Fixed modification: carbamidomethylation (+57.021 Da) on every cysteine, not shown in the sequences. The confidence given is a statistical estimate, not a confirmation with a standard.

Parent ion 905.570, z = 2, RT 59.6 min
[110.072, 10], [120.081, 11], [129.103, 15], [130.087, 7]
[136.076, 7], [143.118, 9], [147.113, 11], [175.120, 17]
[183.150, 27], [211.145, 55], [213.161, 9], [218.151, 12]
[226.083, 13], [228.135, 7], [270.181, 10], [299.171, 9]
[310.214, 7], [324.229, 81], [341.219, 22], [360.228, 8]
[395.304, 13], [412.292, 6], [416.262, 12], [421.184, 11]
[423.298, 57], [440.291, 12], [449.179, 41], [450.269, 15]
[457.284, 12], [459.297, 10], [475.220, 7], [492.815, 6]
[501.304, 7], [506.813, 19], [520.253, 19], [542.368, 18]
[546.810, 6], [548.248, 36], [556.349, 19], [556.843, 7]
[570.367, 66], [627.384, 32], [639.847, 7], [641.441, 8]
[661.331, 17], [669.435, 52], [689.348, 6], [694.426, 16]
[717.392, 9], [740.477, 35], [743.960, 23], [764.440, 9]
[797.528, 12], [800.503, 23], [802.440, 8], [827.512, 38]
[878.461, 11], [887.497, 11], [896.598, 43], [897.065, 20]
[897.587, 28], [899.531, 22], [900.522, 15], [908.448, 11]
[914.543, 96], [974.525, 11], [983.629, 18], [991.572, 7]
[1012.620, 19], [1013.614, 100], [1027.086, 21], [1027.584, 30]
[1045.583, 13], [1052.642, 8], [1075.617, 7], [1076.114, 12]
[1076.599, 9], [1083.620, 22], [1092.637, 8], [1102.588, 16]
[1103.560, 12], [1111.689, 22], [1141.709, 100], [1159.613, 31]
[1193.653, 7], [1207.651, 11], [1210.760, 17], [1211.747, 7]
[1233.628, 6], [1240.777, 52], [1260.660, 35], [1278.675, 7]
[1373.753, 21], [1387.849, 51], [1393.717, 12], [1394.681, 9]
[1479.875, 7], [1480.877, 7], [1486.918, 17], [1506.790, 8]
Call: PIIVFVKVSSPKVLQR - 99%
Calculated mass: 1809.1240 Da | Matched intensity: 55% | Protein: Voltage-dependent L-type calcium channel subunit beta-3 (CACNB3, P54284) | Observed mass: 1809.125 Da
What each peak is: 120.081 -> immonium F, 175.120 -> y1, 183.150 -> a2, 211.145 -> b2, 213.161 -> int(IV), 324.229 -> b3, 341.219 -> int(VLQ), 360.228 -> int(IVF), 395.304 -> a4, 416.262 -> y3, 423.298 -> b4, 440.291 -> b8-NH3 2+, 459.297 -> int(IVFV), 542.368 -> a5, 570.367 -> b5, 641.441 -> a6, 669.435 -> b6, 694.426 -> y12 2+, 740.477 -> y6, 743.960 -> y13 2+, 797.528 -> b7, 800.503 -> y14 2+, 827.512 -> y7, 896.598 -> b8, 897.065 -> precursor-NH3 2+, 914.543 -> y8, 983.629 -> b9, 1013.614 -> y9, 1141.709 -> y10, 1240.777 -> y11, 1387.849 -> y12, 1486.918 -> y13

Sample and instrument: The sample was prepared from Homo sapiens. Fragmentation type: HCD.